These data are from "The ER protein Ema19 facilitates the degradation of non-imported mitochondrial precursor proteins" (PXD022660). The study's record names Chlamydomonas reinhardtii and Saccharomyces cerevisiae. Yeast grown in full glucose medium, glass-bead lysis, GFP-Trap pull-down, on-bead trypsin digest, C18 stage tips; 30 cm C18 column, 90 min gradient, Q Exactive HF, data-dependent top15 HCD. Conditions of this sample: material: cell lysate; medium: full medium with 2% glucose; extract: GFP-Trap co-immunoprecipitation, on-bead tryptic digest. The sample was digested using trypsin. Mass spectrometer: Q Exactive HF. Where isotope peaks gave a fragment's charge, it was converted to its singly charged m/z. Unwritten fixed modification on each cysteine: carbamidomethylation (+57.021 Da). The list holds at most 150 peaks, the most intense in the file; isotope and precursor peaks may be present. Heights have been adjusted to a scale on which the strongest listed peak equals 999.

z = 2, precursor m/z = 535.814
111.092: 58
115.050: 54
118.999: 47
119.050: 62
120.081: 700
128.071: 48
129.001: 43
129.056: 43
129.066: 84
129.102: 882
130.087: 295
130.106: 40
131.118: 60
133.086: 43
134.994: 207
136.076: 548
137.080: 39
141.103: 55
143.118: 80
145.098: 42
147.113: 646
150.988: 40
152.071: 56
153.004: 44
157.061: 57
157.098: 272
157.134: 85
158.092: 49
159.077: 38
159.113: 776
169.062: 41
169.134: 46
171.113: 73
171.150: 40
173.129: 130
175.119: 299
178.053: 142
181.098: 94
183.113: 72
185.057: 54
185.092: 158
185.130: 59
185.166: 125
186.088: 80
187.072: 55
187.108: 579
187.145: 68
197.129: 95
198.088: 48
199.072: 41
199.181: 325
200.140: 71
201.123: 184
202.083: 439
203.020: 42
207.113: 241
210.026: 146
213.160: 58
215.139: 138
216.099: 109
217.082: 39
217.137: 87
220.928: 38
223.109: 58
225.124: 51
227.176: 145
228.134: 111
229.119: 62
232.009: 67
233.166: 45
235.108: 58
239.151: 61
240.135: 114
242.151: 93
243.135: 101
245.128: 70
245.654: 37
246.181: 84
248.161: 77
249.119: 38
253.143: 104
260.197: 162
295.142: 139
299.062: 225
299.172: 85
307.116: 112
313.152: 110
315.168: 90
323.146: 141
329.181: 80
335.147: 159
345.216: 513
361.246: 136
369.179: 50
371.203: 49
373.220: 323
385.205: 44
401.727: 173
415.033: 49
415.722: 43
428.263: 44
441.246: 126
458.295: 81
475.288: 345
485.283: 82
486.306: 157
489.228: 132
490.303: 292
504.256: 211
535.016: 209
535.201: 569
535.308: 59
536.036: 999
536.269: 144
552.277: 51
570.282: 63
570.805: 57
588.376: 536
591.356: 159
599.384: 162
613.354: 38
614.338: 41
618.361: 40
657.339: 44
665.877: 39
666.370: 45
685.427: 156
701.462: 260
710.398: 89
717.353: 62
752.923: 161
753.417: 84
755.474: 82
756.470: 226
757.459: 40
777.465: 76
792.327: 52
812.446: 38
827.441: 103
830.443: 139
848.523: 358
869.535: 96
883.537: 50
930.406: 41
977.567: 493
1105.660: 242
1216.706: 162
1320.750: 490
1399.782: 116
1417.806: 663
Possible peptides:
  SNLANLLPTK: probable
Mods: none; Chemical formula: C47H83N13O15; Theoretical neutral mass: 1069.6132 Da; Matched intensity: 16%; Bond coverage: 7 of 9; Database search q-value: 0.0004; Protein match: Nucleoporin NUP157 (NUP157, P40064); Residues: 307-316; Observed mass: 1069.613 Da; Residues the ladder does not order: S1-N2, N5-L6
Fragment matches: 129.10 y1-H2O, 130.09 y1-NH3, 130.11 y1-H2O isotope, 147.11 y1, 185.06 b2-NH3, 202.08 b2, 248.16 y2, 315.17 b3, 345.22 y3, 369.18 b4-NH3, 458.30 y4, 685.43 y6, 756.47 y7, 869.54 y8